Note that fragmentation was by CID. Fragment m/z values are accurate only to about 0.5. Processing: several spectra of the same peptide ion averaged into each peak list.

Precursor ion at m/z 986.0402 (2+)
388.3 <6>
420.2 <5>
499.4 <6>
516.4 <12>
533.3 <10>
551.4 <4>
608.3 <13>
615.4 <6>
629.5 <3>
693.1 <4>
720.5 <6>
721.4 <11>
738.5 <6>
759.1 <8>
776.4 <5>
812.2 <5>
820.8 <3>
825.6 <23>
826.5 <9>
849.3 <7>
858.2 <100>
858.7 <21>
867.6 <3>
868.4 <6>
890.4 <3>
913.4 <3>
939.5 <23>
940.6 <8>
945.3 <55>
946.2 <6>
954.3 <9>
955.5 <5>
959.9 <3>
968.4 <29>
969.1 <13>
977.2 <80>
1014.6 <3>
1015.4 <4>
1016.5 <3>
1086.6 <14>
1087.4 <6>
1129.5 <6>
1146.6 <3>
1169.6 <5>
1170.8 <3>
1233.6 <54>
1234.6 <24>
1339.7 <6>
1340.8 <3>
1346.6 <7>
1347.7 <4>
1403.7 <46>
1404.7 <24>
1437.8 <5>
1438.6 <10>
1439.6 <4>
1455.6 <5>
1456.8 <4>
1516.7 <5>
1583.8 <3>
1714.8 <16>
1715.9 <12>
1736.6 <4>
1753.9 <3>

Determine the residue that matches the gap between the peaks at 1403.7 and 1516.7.
It works out to 113.0, which fits leucine or isoleucine (L/I) (residue mass 113.1).

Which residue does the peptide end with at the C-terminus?
K, that is, lysine.

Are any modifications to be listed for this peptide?
Yes. Reportable: oxidation on M9.

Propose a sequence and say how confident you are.
QQPTLGIFM[+15.9949]NPLVQGIAK
Chance of being right: 0.99
Alternative assignments: -

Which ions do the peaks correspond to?
y4+ = 388.3; y5+ = 516.4; b5-NH3+ = 551.4; b6-NH3+ = 608.3; y6+ = 615.4; b7-H2O+ = 720.5; b7-NH3+ = 721.4; b7+ = 738.5; y14++ = 759.1; y8+ = 825.6; y8+ iso1 = 826.5; y16++ = 858.2; b8-H2O+ = 867.6; b8-NH3+ = 868.4; y9+ = 939.5; y9+ iso1 = 940.6; prec-H2O++ = 977.2; b9-H2O+ = 1014.6; b9-NH3+ = 1015.4; b9-NH3+ iso1 = 1016.5; y10+ = 1086.6; y10+ iso1 = 1087.4; b10-NH3+ = 1129.5; b10+ = 1146.6; y11+ = 1233.6; y11+ iso1 = 1234.6; b12-NH3+ = 1339.7; b12-NH3+ iso1 = 1340.8; y12+ = 1346.6; y12+ iso1 = 1347.7; y13+ = 1403.7; y13+ iso1 = 1404.7; b13-H2O+ = 1437.8; b13-NH3+ = 1438.6; b13-NH3+ iso1 = 1439.6; b13+ = 1455.6; y14+ = 1516.7; b14+ = 1583.8; y16+ = 1714.8; y16+ iso1 = 1715.9; b16+ = 1753.9

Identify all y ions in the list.
y4, y5, y6, y8, y9, y10, y11, y12, y13, y14 and y16.

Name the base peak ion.
At m/z 858.2 the ion is y16++, which denotes the last 16 residues (PTLGIFMNPLVQGIAK), charge 2+.

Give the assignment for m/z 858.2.
The ion y16++ gives the peak at m/z 858.2; it corresponds to the last 16 residues (PTLGIFMNPLVQGIAK), charge 2+.

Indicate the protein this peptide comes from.
Phosphatidyl-N-methylethanolamine N-methyltransferase (cho1, O74827), residues 73 to 90.